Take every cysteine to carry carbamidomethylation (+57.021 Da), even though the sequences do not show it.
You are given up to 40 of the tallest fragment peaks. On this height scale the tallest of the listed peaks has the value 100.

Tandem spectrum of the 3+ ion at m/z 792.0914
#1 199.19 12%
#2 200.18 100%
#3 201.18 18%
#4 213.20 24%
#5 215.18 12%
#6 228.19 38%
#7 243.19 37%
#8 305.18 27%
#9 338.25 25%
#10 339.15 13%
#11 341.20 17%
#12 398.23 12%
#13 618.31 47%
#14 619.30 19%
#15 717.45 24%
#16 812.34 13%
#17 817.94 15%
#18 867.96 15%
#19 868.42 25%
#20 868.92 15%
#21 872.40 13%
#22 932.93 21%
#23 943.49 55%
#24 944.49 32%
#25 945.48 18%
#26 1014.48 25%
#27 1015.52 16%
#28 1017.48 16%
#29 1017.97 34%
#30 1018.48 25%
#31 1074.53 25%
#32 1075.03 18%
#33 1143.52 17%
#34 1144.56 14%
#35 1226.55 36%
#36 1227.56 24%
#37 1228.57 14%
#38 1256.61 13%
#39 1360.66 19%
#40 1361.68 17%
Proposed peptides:
1) NILGLETSSVFTRPQLPTDTGK | 90%
Modifications: none | Elemental formula: C104H172N28O35 | Intensity explained: 46% | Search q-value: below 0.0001 | Protein's organism: Trichodesmium erythraeum | Measured neutral mass: 2373.252 Da | Order taken from the database: N1-I2, T7-V10, F11-L16, P17-D19, T20-K22
Fragment annotation:
a_2: 200.18
y_6: 618.31
b_2: 228.19
y_19++: 1017.97
y_3: 305.18
y_20++: 1074.53
b_10: 1014.48
y_16++: 868.42
y_17++: 932.93
y_12: 1360.66
y_6 13C: 619.30
b_3: 341.20
y_12 13C: 1361.68
b_10 13C: 1015.52
b_4: 398.23

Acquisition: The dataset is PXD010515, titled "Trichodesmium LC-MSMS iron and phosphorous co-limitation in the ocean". The origin of the sample is Trichodesmium erythraeum IMS101. The protease here was trypsin. These spectra were measured on Orbitrap Fusion. Fragment m/z values are accurate only to about 0.5.